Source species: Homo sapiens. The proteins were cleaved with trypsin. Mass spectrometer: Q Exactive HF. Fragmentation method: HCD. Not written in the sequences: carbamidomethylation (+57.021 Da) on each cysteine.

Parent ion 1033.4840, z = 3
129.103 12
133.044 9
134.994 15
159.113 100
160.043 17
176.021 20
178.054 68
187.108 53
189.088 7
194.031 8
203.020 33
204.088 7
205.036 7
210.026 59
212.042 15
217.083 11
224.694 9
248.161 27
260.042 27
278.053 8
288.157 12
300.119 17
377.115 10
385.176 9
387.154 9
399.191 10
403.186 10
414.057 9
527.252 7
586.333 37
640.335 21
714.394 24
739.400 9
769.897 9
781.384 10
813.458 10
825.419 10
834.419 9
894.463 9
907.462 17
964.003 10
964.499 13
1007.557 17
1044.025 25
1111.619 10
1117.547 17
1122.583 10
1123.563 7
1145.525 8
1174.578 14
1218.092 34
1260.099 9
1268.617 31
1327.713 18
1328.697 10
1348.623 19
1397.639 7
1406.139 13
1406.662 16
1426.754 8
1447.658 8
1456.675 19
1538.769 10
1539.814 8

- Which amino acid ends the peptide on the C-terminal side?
  K = lysine.

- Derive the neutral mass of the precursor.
  3097.430 Da, i.e. (m/z − 1.00728) × 3.

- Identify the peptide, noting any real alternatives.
  1. SVTDCTSNFCLFQSNSKDLLFRDDTK - 99%

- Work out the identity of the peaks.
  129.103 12 y1-H2O
133.044 9 imm. C(cam)
134.994 15 ?
159.113 100 a2
160.043 17 ?
176.021 20 ?
178.054 68 ?
187.108 53 b2
189.088 7 int. TS
194.031 8 ?
203.020 33 ?
204.088 7 ?
205.036 7 ?
210.026 59 ?
212.042 15 ?
217.083 11 int. TD
224.694 9 ?
248.161 27 y2
260.042 27 ?
278.053 8 ?
288.157 12 b3
300.119 17 ?
377.115 10 int. TDC
385.176 9 b4-H2O
387.154 9 ?
399.191 10 ?
403.186 10 b4
414.057 9 ?
527.252 7 ?
586.333 37 ?
640.335 21 ?
714.394 24 ?
739.400 9 ?
769.897 9 y13++
781.384 10 y6
813.458 10 ?
825.419 10 y14-NH3++
834.419 9 ?
894.463 9 y7
907.462 17 y15++
964.003 10 y16++
964.499 13 y16++ M+1
1007.557 17 y8
1044.025 25 y17++
1111.619 10 ?
1117.547 17 y18++
1122.583 10 y9
1123.563 7 ?
1145.525 8 ?
1174.578 14 y19++
1218.092 34 y20++
1260.099 9 y21-NH3++
1268.617 31 y21++
1327.713 18 ?
1328.697 10 ?
1348.623 19 y22++
1397.639 7 y23-NH3++
1406.139 13 y23++
1406.662 16 ?
1426.754 8 ?
1447.658 8 y24-H2O++
1456.675 19 y24++
1538.769 10 y13
1539.814 8 ?

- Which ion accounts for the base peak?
  m/z 159.113 is assigned as a2, that is, the first 2 residues (SV), charge 1+, minus CO.